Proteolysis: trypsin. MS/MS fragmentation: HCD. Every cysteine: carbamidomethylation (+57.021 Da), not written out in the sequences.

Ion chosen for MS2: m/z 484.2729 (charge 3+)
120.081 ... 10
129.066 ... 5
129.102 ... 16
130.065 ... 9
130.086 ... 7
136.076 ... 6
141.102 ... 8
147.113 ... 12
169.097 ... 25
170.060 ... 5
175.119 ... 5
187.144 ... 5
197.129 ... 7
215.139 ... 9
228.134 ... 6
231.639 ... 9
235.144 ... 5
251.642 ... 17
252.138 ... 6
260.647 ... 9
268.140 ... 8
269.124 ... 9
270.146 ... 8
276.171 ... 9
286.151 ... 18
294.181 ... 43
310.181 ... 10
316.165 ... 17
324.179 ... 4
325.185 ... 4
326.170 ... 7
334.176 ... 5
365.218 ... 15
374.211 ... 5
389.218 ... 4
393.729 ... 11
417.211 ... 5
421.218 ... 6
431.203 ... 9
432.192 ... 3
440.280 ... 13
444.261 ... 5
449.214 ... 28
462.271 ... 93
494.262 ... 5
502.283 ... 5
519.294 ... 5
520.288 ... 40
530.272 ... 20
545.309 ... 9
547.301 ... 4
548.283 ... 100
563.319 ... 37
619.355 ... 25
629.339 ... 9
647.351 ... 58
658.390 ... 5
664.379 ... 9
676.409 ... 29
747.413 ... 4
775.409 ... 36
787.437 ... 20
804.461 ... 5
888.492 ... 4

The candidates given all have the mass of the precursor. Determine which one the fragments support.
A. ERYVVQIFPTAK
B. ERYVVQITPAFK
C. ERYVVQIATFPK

Option B. b and y ion matches: 11 for A, 15 for B and 11 for C.

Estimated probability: 99%
Fragment ions:
548.283 → b4
462.271 → y4
647.351 → b5
294.181 → y2
520.288 → a4
563.319 → y5
775.409 → b6
676.409 → y6
449.214 → b3
619.355 → a5
169.097 → internal PA
530.272 → b4-H2O
787.437 → y7-NH3
286.151 → b2
316.165 → internal PAF
129.102 → y1-H2O
365.218 → y3
147.113 → y1
393.729 → y7-H2O++
120.081 → imm F
629.339 → b5-H2O
545.309 → y5-H2O
276.171 → y2-H2O
215.139 → internal IT
431.203 → b3-H2O
269.124 → b2-NH3
231.639 → y4++
141.102 → internal PA-CO
270.146 → internal TPA
268.140 → b2-H2O
130.086 → y1-NH3
197.129 → internal IT-H2O
228.134 → internal VQ
136.076 → imm Y
421.218 → a3
804.461 → y7
658.390 → y6-H2O
187.144 → internal IT-CO
417.211 → internal TPAF
444.261 → y4-H2O
747.413 → a6
324.179 → b5++
888.492 → b7
432.192 → b3-NH3